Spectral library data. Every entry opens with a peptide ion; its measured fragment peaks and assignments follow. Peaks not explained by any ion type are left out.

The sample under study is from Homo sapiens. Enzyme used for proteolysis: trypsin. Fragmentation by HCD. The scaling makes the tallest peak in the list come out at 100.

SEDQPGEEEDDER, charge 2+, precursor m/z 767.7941
175.119	9	y1
187.072	2	int GE
189.088	21	a2
217.083	48	b2
244.093	16	int DQ
304.163	21	y2
332.110	22	b3
419.186	3	y3
460.170	13	b4
529.206	2	y9-H2O++
538.214	26	y9++
593.238	3	y10-H2O++
593.741	3	y10-H2O++ isotope
663.257	11	y5
792.301	15	y6
978.359	9	y8
1075.420	100	y9
1318.488	3	y11
ID confidence: very strong

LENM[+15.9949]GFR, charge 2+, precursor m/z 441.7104
120.081	3	immonium F
175.119	12	y1
215.139	84	a2
243.134	40	b2
262.086	5	int NM[+15.9949]
320.647	6	y5++
322.188	6	y2
357.176	7	b3
379.209	31	y3
462.246	10	y4-CH4SO
526.245	15	y4
576.289	100	y5-CH4SO
623.260	8	y5-NH3
640.288	99	y5
705.332	43	y6-CH4SO
751.316	5	y6-H2O
752.310	10	y6-NH3
769.330	48	y6
ID confidence: very strong

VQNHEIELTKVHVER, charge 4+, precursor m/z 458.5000
101.072	15	immonium Q
102.056	32	immonium E
110.072	100	immonium H
112.088	13	immonium R-NH3
175.119	76	y1
270.648	16	y4++
304.162	18	y2
403.229	24	y3
491.294	12	y8++
540.291	59	y4
639.360	40	y5
767.455	13	y6
868.494	13	y7
ID confidence: very strong